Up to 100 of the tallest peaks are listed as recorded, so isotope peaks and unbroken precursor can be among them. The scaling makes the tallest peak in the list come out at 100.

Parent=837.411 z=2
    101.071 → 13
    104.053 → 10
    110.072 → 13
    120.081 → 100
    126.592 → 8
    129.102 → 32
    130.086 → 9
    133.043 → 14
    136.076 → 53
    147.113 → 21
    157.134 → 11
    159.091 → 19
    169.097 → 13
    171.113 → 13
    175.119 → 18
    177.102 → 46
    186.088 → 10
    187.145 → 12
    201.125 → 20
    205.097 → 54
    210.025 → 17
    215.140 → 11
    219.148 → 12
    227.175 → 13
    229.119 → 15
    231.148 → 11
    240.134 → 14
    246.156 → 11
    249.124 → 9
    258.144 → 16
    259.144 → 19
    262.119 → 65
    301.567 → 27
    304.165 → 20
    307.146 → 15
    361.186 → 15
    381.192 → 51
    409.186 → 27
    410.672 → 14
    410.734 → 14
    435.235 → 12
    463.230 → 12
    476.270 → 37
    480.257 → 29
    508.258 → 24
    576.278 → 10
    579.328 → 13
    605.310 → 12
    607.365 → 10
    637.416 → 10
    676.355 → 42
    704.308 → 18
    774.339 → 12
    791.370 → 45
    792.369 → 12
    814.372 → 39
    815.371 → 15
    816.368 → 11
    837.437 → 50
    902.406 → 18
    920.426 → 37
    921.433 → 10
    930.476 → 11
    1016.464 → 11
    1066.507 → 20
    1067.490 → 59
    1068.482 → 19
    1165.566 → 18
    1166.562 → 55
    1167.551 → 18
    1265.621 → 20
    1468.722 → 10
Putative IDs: {"GFGFVVFEN(deam)AESLEK": "99%"}
Molecular formula: C78H112N16O25; Share of listed intensity explained: 54%; Bond coverage: 11 of 14; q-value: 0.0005; Residues the ladder does not order: G1-F2, S12-E14
Matched peaks:
* 147.113 = y1+
* 476.270 = y4+
* 605.310 = y5+
* 676.355 = y6+
* 791.370 = y7+
* 920.426 = y8+
* 1067.490 = y9+
* 1166.562 = y10+
* 1265.621 = y11+
* 205.097 = b2+
* 262.119 = b3+
* 409.186 = b4+
* 508.258 = b5+
* 129.102 = y1-H2O+
* 130.086 = y1-NH3+
* 258.144 = y2-H2O+
* 774.339 = y7-NH3+
* 902.406 = y8-H2O+
* 177.102 = a2+
* 381.192 = a4+
* 480.257 = a5+
* 201.125 = internal SL
* 304.165 = internal GFV
* 120.081 = imm(F)
* 792.369 = y7+ 13C
* 921.433 = y8+ 13C

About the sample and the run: The sample was sourced from Dreissena rostriformis bugensis. Experimental condition: material: digestive gland. The protease used was trypsin. Mass spectrometer used: Q Exactive HF-X.